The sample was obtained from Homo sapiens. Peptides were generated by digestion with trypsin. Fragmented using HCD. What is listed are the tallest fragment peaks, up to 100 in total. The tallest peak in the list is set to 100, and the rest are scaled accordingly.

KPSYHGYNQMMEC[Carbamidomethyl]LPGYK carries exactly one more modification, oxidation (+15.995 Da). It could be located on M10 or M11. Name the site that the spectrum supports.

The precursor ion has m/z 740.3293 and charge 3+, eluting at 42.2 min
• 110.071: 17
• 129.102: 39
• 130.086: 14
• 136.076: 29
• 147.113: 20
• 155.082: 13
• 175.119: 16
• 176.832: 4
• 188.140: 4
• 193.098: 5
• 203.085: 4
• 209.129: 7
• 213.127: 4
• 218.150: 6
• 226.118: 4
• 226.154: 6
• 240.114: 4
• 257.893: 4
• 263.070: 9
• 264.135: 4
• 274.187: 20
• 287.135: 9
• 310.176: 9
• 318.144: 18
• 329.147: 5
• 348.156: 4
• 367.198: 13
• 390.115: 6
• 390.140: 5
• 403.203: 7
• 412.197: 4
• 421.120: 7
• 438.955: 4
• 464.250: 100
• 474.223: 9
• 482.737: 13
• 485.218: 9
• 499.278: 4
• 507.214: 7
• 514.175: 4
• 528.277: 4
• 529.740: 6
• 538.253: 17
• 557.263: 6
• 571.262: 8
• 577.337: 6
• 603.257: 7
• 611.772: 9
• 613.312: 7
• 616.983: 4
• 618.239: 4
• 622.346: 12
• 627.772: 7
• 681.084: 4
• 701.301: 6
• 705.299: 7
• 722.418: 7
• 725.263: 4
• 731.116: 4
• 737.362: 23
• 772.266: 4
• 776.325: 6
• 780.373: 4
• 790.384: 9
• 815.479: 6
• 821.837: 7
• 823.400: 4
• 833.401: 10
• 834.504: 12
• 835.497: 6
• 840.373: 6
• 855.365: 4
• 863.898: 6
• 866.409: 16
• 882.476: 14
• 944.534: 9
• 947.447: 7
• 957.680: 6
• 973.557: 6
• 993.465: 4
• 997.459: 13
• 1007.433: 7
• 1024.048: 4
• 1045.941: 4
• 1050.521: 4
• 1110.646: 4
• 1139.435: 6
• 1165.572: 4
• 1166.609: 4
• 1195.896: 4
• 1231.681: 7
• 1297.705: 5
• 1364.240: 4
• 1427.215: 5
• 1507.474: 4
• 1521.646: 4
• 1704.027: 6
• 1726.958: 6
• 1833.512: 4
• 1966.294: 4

The modification is placed on M10, which gives KPSYHGYNQM[Oxidation]MEC[Carbamidomethyl]LPGYK. Modification at M10 explains b10++ at 611.772 and y8+ at 997.459; modification at M11 does not.

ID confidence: confident, 99%
Fragment assignments:
m/z 147.11: y1+
m/z 310.18: y2+
m/z 367.20: y3+
m/z 464.25: y4+
m/z 577.34: y5+
m/z 737.36: y6+
m/z 866.41: y7+
m/z 997.46: y8+
m/z 1045.94: y17++
m/z 226.15: b2+
m/z 613.31: b5+
m/z 833.40: b7+
m/z 947.45: b8+
m/z 474.22: b8++
m/z 538.25: b9++
m/z 611.77: b10++
m/z 821.84: b13++
m/z 129.10: y1-H2O+
m/z 130.09: y1-NH3+
m/z 627.77: y10-H2O++
m/z 209.13: b2-NH3+
m/z 529.74: b9-NH3++
m/z 603.26: b10-NH3++
m/z 155.08: internal-PG
m/z 318.14: internal-PGY
m/z 348.16: internal-PSY
m/z 421.12: internal-MEC[Carbamidomethyl]
m/z 485.22: internal-PSYH
m/z 705.30: internal-PSYHGY
m/z 110.07: Imm-H
m/z 136.08: Imm-Y